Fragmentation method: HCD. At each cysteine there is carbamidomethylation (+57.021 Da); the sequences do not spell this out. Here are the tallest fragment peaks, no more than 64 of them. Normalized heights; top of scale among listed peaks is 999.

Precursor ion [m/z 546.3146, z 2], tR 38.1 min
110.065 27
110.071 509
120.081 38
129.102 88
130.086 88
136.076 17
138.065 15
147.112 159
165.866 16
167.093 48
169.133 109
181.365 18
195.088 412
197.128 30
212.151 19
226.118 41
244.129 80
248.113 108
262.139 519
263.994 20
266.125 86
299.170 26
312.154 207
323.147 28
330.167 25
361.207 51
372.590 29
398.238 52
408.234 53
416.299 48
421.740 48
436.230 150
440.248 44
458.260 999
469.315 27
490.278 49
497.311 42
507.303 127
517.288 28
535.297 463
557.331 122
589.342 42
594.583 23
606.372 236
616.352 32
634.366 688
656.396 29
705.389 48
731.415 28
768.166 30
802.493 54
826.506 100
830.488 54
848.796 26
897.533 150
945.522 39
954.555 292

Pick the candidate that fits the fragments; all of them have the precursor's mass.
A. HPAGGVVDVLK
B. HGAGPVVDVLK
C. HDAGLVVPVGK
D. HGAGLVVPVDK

Option D. Matched b and y ion counts: 3 for A, 8 for B, 3 for C and 18 for D.

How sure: 0.99
Interpreted peaks:
110.071 → imm. H
129.102 → y1-H2O
130.086 → y1-NH3
147.112 → y1
167.093 → a2
169.133 → int(VP-CO)
195.088 → b2
197.128 → int(VP)
244.129 → y2-H2O
248.113 → b3-H2O
262.139 → y2
266.125 → b3
299.170 → int(GAGL)
312.154 → int(PVD)
323.147 → b4
361.207 → y3
408.234 → a5
436.230 → b5
440.248 → y4-H2O
458.260 → y4
507.303 → a6
517.288 → b6-H2O
535.297 → b6
557.331 → y5
606.372 → a7
616.352 → b7-H2O
634.366 → b7
656.396 → y6
731.415 → b8
802.493 → a9
826.506 → y8
830.488 → b9
897.533 → y9
945.522 → b10
954.555 → y10